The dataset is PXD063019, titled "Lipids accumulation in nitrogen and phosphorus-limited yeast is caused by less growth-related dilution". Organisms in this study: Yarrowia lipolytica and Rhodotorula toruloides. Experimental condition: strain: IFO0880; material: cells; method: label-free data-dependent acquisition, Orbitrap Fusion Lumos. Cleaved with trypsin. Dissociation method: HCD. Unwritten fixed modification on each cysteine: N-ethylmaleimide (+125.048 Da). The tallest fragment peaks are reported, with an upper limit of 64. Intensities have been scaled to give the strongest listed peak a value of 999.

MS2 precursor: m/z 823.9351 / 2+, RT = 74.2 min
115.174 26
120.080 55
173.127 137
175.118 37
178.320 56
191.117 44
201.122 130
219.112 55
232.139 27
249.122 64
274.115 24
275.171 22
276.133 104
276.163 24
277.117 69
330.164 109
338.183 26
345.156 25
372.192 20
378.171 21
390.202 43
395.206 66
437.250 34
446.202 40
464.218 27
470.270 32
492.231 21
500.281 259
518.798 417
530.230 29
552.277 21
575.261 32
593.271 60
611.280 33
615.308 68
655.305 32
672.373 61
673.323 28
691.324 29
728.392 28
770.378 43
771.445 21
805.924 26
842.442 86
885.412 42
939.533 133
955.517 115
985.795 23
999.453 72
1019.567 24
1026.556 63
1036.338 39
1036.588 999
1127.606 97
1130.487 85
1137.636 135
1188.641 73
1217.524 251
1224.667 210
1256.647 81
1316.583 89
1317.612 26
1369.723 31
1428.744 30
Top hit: AFGFSTPPAVNINVGR
Confidence in the match: very strong, 99%
Mods: none; Monoisotopic mass: 1645.8576 Da; Precursor error: -1.2 ppm; Explained intensity: 47%; Bonds covered: 10 of 15; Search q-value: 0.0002; Observed mass: 1645.856 Da
Annotated peaks:
120.080 → imm F
175.118 → y1
191.117 → a2
219.112 → b2
232.139 → y2
276.133 → b3
470.270 → y9²⁺
518.798 → y10²⁺
593.271 → b6-H2O
611.280 → b6
672.373 → y6
771.445 → y7
939.533 → y9
1019.567 → y10-NH3
1036.588 → y10
1137.636 → y11
1224.667 → y12
1428.744 → y14
Probable second peptide in the scan: EFLETALNIDPQQK, charge 2, m/z 823.42; its peaks: y2 275.171, b2 277.117, b3 390.202, y4 500.281, y5 615.308, b6 691.324, y6 728.392, y8 955.517, y9 1026.556, y10 1127.606, y11 1256.647, y12 1369.723